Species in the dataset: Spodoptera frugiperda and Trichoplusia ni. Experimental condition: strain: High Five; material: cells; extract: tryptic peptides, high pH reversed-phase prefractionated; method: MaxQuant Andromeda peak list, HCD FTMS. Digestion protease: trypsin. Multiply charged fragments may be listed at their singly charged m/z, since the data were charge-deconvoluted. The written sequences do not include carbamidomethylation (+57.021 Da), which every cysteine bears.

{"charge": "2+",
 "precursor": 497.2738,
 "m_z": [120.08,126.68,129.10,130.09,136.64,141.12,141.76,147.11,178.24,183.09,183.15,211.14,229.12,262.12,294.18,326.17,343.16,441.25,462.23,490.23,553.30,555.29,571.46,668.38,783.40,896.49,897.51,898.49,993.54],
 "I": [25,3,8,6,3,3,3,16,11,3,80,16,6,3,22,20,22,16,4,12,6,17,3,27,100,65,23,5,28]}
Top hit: PLDINFFK, firm, 99%
Calculated monoisotopic mass: 992.5331 Da | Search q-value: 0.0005 | From protein: Calpain-A-like isoform X1 (LOC113505203, A0A7E5WS40) | Protein positions: 642-649 | Order not fixed by the main ion series: none
Fragment matches: y1 147.11, y2 294.18, y3 441.25, y4 555.29, y5 668.38, y6 783.40, y7 896.49, b2 211.14, b3 326.17, b5 553.30, y1-H2O 129.10, y1-NH3 130.09, a2 183.15, parent 993.54, internal LD 229.12, internal NF 262.12, internal DIN 343.16, imm F 120.08